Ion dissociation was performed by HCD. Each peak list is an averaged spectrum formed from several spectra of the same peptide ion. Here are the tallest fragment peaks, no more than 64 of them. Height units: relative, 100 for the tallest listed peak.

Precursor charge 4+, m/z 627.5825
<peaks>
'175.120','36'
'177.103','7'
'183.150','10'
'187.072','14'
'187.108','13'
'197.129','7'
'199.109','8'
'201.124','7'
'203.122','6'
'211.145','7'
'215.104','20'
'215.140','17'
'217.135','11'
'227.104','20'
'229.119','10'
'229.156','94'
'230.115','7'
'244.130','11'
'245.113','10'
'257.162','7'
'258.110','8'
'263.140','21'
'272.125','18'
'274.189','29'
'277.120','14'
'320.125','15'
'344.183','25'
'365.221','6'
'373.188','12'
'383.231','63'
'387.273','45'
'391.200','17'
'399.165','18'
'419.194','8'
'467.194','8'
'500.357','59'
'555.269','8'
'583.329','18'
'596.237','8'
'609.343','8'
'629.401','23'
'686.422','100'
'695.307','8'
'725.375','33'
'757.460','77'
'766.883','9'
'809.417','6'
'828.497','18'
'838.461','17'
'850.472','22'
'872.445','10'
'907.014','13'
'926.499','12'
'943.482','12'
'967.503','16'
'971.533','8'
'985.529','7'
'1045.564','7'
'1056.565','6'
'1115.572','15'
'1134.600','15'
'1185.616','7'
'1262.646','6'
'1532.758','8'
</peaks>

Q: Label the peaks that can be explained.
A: 175.12: y1 +R | 274.19: y2 +V | 387.27: y3 +L | 500.36: y4 +L | 629.40: y5 +E | 686.42: y6 +G | 757.46: y7 +A | 828.50: y8 +A | 850.47: y15++ | 907.01: y16++ +I | 971.53: y17++ +E | 215.10: b2 +VD | 272.13: b3 +G | 419.19: b4 +F | 695.31: b6 +FE | 1134.60: b10 | 1532.76: b13 +PWD | 766.88: b13++ | 257.16: y2-NH3 | 187.11: a2 | 244.13: a3 | 391.20: a4 | 187.07: GE internal | 258.11: AGE internal | 277.12: FE internal | 320.13: DGF internal | 399.17: PWD internal | 467.19: DGFF internal | 555.27: RPWD internal

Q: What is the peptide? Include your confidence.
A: VDGFFEIGLRPWDFAAGELLVR - secure, 99%

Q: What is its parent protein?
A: Nus factor SuhB (suhB, P0ADG4), residues 200 to 221.

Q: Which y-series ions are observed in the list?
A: y1, y2, y3, y4, y5, y6, y7, y8, y15, y16 and y17.

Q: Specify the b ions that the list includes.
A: b2, b3, b4, b6, b10 and b13.

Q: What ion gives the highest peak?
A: m/z 686.422, ion y6, the last 6 residues (GELLVR), charge 1+.